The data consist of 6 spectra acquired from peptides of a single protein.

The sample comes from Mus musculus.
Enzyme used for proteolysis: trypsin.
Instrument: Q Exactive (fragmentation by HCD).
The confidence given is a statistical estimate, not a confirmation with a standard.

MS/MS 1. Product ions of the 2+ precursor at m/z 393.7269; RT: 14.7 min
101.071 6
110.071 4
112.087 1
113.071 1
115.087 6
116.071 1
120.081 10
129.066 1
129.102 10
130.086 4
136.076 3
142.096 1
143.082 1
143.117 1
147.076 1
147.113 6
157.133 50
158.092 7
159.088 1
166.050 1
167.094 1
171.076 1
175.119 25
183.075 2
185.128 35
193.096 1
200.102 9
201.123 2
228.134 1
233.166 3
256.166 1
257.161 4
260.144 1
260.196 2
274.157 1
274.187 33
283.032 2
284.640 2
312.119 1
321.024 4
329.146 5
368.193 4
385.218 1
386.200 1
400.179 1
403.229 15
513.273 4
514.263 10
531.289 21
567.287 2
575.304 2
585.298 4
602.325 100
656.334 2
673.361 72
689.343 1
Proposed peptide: LAAQEVR (confidence 0.99)
Peaks accounted for:
101.071 6 Imm-Q
110.071 4 unknown
112.087 1 Imm-R-NH3
113.071 1 unknown
115.087 6 internal AA-CO
116.071 1 unknown
120.081 10 unknown
129.066 1 unknown
129.102 10 unknown
130.086 4 unknown
136.076 3 unknown
142.096 1 unknown
143.082 1 internal AA
143.117 1 unknown
147.076 1 unknown
147.113 6 unknown
157.133 50 a2+
158.092 7 y1-NH3+
159.088 1 unknown
166.050 1 unknown
167.094 1 unknown
171.076 1 unknown
175.119 25 y1+
183.075 2 unknown
185.128 35 b2+
193.096 1 unknown
200.102 9 internal AQ
201.123 2 unknown
228.134 1 unknown
233.166 3 unknown
256.166 1 b3+
257.161 4 y2-NH3+
260.144 1 unknown
260.196 2 unknown
274.157 1 unknown
274.187 33 y2+
283.032 2 unknown
284.640 2 unknown
312.119 1 unknown
321.024 4 unknown
329.146 5 internal AQE
368.193 4 unknown
385.218 1 y3-H2O+
386.200 1 y3-NH3+
400.179 1 unknown
403.229 15 y3+
513.273 4 unknown
514.263 10 y4-NH3+
531.289 21 y4+
567.287 2 unknown
575.304 2 unknown
585.298 4 y5-NH3+
602.325 100 y5+
656.334 2 y6-NH3+
673.361 72 y6+
689.343 1 unknown

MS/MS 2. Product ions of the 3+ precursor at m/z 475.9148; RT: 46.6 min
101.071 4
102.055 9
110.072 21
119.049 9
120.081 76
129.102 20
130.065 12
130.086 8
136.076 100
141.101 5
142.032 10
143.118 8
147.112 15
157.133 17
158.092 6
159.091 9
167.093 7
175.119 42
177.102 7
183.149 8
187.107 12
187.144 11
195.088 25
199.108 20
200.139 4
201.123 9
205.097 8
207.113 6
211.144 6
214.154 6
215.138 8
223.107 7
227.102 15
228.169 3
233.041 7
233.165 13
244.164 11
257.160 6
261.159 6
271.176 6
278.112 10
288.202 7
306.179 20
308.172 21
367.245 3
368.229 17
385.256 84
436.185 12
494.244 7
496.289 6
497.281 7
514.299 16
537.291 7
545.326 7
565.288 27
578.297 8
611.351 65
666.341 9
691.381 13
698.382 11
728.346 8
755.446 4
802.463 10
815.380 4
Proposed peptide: GHLWAYSPEPLR (confidence 0.99)
Peaks accounted for:
101.071 4 unknown
102.055 9 Imm-E
110.072 21 Imm-H
119.049 9 unknown
120.081 76 unknown
129.102 20 unknown
130.065 12 unknown
130.086 8 unknown
136.076 100 Imm-Y
141.101 5 unknown
142.032 10 unknown
143.118 8 unknown
147.112 15 unknown
157.133 17 unknown
158.092 6 y1-NH3+
159.091 9 Imm-W
167.093 7 a2+
175.119 42 y1+
177.102 7 unknown
183.149 8 internal PL-CO
187.107 12 unknown
187.144 11 unknown
195.088 25 b2+
199.108 20 internal PE-CO
200.139 4 unknown
201.123 9 unknown
205.097 8 unknown
207.113 6 unknown
211.144 6 internal PL
214.154 6 unknown
215.138 8 unknown
223.107 7 unknown
227.102 15 internal PE
228.169 3 unknown
233.041 7 unknown
233.165 13 unknown
244.164 11 unknown
257.160 6 unknown
261.159 6 unknown
271.176 6 y2-NH3+
278.112 10 unknown
288.202 7 y2+
306.179 20 y5++
308.172 21 b3+
367.245 3 y3-H2O+
368.229 17 y3-NH3+
385.256 84 y3+
436.185 12 unknown
494.244 7 unknown
496.289 6 y4-H2O+
497.281 7 unknown
514.299 16 y4+
537.291 7 a5+
545.326 7 unknown
565.288 27 b5+
578.297 8 unknown
611.351 65 y5+
666.341 9 unknown
691.381 13 unknown
698.382 11 y6+
728.346 8 b6+
755.446 4 unknown
802.463 10 unknown
815.380 4 b7+

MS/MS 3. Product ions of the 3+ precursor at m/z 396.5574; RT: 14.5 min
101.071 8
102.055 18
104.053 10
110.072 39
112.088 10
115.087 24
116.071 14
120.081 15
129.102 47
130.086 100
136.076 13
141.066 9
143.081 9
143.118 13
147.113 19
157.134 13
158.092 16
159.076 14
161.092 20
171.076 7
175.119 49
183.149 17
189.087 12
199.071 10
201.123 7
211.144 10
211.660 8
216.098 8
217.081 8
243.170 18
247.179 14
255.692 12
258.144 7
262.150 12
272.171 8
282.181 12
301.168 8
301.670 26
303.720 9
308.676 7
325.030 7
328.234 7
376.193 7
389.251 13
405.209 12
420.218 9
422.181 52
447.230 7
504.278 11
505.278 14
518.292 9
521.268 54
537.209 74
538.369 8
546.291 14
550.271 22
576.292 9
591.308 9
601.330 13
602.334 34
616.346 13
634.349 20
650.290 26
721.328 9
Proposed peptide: KKPLALDC[+57.0215]SR (confidence 0.99)
Peaks accounted for:
101.071 8 unknown
102.055 18 unknown
104.053 10 unknown
110.072 39 unknown
112.088 10 Imm-R-NH3
115.087 24 unknown
116.071 14 unknown
120.081 15 unknown
129.102 47 b2++
130.086 100 unknown
136.076 13 unknown
141.066 9 unknown
143.081 9 unknown
143.118 13 unknown
147.113 19 unknown
157.134 13 unknown
158.092 16 y1-NH3+
159.076 14 unknown
161.092 20 unknown
171.076 7 unknown
175.119 49 y1+
183.149 17 unknown
189.087 12 unknown
199.071 10 unknown
201.123 7 unknown
211.144 10 unknown
211.660 8 unknown
216.098 8 unknown
217.081 8 unknown
243.170 18 unknown
247.179 14 unknown
255.692 12 unknown
258.144 7 unknown
262.150 12 y2+
272.171 8 unknown
282.181 12 internal PLA
301.168 8 unknown
301.670 26 unknown
303.720 9 unknown
308.676 7 unknown
325.030 7 unknown
328.234 7 unknown
376.193 7 unknown
389.251 13 unknown
405.209 12 unknown
420.218 9 unknown
422.181 52 y3+
447.230 7 unknown
504.278 11 unknown
505.278 14 unknown
518.292 9 unknown
521.268 54 unknown
537.209 74 y4+
538.369 8 b5+
546.291 14 unknown
550.271 22 unknown
576.292 9 unknown
591.308 9 unknown
601.330 13 unknown
602.334 34 unknown
616.346 13 unknown
634.349 20 unknown
650.290 26 y5+
721.328 9 y6+

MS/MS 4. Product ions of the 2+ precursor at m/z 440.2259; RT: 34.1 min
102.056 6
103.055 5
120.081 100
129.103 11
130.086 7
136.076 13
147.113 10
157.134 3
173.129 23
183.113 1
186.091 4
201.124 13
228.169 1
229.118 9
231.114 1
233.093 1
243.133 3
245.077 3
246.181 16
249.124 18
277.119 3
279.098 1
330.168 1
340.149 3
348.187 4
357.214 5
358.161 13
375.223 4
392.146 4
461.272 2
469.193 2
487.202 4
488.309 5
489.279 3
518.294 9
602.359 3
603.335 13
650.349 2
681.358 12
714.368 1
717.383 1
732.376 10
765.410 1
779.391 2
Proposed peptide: FEDLEVK (confidence 0.99)
Peaks accounted for:
102.056 6 Imm-E
103.055 5 unknown
120.081 100 Imm-F
129.103 11 y1-H2O+
130.086 7 y1-NH3+
136.076 13 unknown
147.113 10 y1+
157.134 3 unknown
173.129 23 unknown
183.113 1 unknown
186.091 4 unknown
201.124 13 internal DL-CO
228.169 1 y2-H2O+
229.118 9 internal DL
231.114 1 unknown
233.093 1 unknown
243.133 3 internal LE
245.077 3 internal ED
246.181 16 y2+
249.124 18 a2+
277.119 3 b2+
279.098 1 unknown
330.168 1 unknown
340.149 3 internal EDL-H2O
348.187 4 unknown
357.214 5 y3-H2O+
358.161 13 internal EDL
375.223 4 y3+
392.146 4 b3+
461.272 2 unknown
469.193 2 unknown
487.202 4 internal EDLE
488.309 5 y4+
489.279 3 unknown
518.294 9 unknown
602.359 3 unknown
603.335 13 y5+
650.349 2 unknown
681.358 12 unknown
714.368 1 y6-H2O+
717.383 1 unknown
732.376 10 y6+
765.410 1 unknown
779.391 2 unknown

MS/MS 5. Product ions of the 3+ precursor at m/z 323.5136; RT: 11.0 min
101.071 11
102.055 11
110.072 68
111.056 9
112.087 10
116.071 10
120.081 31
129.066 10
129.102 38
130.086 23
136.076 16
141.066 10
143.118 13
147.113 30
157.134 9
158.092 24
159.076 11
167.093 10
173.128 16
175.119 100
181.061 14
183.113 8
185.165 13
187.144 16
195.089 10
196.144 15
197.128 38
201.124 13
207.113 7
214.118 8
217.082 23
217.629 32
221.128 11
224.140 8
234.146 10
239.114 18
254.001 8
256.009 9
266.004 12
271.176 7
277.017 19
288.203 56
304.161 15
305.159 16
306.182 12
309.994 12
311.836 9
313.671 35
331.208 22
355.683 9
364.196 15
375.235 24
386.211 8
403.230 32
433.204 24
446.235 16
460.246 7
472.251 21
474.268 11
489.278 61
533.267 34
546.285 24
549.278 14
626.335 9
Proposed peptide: QLTHNSIR (confidence 0.99)
Peaks accounted for:
101.071 11 a1+
102.055 11 unknown
110.072 68 Imm-H
111.056 9 unknown
112.087 10 Imm-R-NH3
116.071 10 unknown
120.081 31 unknown
129.066 10 unknown
129.102 38 unknown
130.086 23 unknown
136.076 16 unknown
141.066 10 unknown
143.118 13 unknown
147.113 30 unknown
157.134 9 unknown
158.092 24 y1-NH3+
159.076 11 unknown
167.093 10 unknown
173.128 16 unknown
175.119 100 y1+
181.061 14 unknown
183.113 8 unknown
185.165 13 unknown
187.144 16 unknown
195.089 10 unknown
196.144 15 unknown
197.128 38 unknown
201.124 13 unknown
207.113 7 unknown
214.118 8 unknown
217.082 23 unknown
217.629 32 unknown
221.128 11 unknown
224.140 8 b2-H2O+
234.146 10 unknown
239.114 18 unknown
254.001 8 unknown
256.009 9 unknown
266.004 12 unknown
271.176 7 y2-NH3+
277.017 19 unknown
288.203 56 y2+
304.161 15 unknown
305.159 16 y5-NH3++
306.182 12 unknown
309.994 12 unknown
311.836 9 unknown
313.671 35 y5++
331.208 22 unknown
355.683 9 y6-NH3++
364.196 15 y6++
375.235 24 y3+
386.211 8 unknown
403.230 32 unknown
433.204 24 unknown
446.235 16 unknown
460.246 7 unknown
472.251 21 y4-NH3+
474.268 11 unknown
489.278 61 y4+
533.267 34 unknown
546.285 24 unknown
549.278 14 unknown
626.335 9 y5+

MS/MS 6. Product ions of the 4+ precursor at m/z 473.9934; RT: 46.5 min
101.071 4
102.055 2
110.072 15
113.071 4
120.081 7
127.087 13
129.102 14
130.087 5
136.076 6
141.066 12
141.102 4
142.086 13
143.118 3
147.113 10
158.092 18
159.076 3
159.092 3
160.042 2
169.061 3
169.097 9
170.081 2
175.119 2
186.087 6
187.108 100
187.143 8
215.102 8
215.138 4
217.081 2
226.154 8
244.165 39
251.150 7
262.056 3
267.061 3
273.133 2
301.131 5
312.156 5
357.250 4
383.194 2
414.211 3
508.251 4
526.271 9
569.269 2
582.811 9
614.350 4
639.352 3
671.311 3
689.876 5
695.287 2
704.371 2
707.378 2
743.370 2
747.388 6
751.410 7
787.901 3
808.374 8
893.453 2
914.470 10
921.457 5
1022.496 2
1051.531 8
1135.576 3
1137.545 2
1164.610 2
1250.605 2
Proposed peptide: DVNADTILHYHQELPK (confidence 0.99)
Peaks accounted for:
101.071 4 Imm-Q
102.055 2 Imm-E
110.072 15 Imm-H
113.071 4 unknown
120.081 7 unknown
127.087 13 unknown
129.102 14 y1-H2O+
130.087 5 y1-NH3+
136.076 6 Imm-Y
141.066 12 unknown
141.102 4 unknown
142.086 13 unknown
143.118 3 unknown
147.113 10 y1+
158.092 18 internal NA-CO
159.076 3 unknown
159.092 3 unknown
160.042 2 unknown
169.061 3 unknown
169.097 9 unknown
170.081 2 unknown
175.119 2 unknown
186.087 6 internal NA
187.108 100 a2+
187.143 8 internal TI-CO
215.102 8 b2+
215.138 4 internal TI
217.081 2 internal DT
226.154 8 y2-H2O+
244.165 39 y2+
251.150 7 internal LH
262.056 3 unknown
267.061 3 unknown
273.133 2 internal HY-CO
301.131 5 internal HY
312.156 5 unknown
357.250 4 y3+
383.194 2 unknown
414.211 3 internal LHY
508.251 4 internal HQEL
526.271 9 y8++
569.269 2 unknown
582.811 9 y9++
614.350 4 y5+
639.352 3 y10++
671.311 3 unknown
689.876 5 y11++
695.287 2 unknown
704.371 2 unknown
707.378 2 unknown
743.370 2 unknown
747.388 6 y12++
751.410 7 y6+
787.901 3 unknown
808.374 8 unknown
893.453 2 unknown
914.470 10 y7+
921.457 5 unknown
1022.496 2 unknown
1051.531 8 y8+
1135.576 3 unknown
1137.545 2 unknown
1164.610 2 y9+
1250.605 2 unknown

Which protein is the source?
Unconventional myosin-VIIb (Myo7b, Q99MZ6).